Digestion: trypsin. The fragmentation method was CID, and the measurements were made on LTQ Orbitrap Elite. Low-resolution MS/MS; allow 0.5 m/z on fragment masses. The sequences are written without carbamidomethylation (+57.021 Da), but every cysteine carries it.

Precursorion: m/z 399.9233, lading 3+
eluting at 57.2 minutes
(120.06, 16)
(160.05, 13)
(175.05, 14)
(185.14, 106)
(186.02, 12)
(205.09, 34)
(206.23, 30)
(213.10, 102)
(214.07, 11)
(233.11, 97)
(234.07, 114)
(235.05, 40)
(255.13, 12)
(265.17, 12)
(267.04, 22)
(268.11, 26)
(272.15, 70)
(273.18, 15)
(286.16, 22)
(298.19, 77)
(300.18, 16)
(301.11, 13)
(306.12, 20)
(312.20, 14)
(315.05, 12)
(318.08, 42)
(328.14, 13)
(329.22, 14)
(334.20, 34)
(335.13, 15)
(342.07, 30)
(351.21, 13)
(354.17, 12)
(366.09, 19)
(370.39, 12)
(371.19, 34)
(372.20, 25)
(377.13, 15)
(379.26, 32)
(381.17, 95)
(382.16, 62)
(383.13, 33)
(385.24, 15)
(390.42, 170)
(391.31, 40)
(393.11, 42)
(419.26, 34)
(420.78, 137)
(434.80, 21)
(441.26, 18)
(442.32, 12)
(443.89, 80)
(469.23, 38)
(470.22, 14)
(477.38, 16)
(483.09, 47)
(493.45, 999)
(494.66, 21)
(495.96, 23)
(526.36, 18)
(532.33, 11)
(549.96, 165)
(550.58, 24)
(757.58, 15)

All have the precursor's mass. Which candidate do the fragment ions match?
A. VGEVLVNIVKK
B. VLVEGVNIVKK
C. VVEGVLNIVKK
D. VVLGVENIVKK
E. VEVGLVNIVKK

VLVEGVNIVKK, candidate B. The number of matched b and y ions is 6 for A, 11 for B, 5 for C, 6 for D and 6 for E.

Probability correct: 0.99
Assignments: {"379.26": "y7^2+", "443.89": "y8^2+", "493.45": "y9^2+", "549.96": "y10^2+", "213.10": "b2", "185.14": "a2"}